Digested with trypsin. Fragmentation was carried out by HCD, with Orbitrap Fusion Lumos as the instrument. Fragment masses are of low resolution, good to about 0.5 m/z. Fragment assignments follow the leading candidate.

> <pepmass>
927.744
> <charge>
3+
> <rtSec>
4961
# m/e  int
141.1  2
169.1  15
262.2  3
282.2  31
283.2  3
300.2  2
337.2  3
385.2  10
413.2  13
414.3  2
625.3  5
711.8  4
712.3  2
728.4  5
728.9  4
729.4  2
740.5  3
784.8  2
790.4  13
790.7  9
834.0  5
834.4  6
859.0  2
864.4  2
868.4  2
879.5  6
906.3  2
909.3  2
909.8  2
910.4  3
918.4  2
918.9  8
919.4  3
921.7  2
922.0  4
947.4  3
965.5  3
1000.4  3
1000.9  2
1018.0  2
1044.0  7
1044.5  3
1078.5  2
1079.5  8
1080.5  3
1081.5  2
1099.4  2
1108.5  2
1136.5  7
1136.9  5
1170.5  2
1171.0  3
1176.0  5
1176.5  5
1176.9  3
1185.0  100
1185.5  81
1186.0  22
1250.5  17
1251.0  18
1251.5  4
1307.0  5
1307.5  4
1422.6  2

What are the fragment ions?
y21++ (1185.0), b3+ (282.2), y22++ (1251.0), b2+ (169.1), b4+ (413.2), y21+++ (790.4), a4+ (385.2), y16++ (918.9), y20++ (1136.5), y18++ (1044.0), y23++ (1307.0), y5+ (625.3), y12++ (711.8), y2+ (262.2), y6+ (740.5), y17++ (1000.4), a2+ (141.1), y12+ (1422.6), y7+ (868.4), b4+ isotope (414.3)

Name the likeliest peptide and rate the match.
PAIMPGQSYGLEDGSC[+57.0215]SYKDFSESR (confidence 0.99)

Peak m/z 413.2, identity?
Peak at m/z 413.2, assigned b4+: the first 4 residues (PAIM), charge 1+.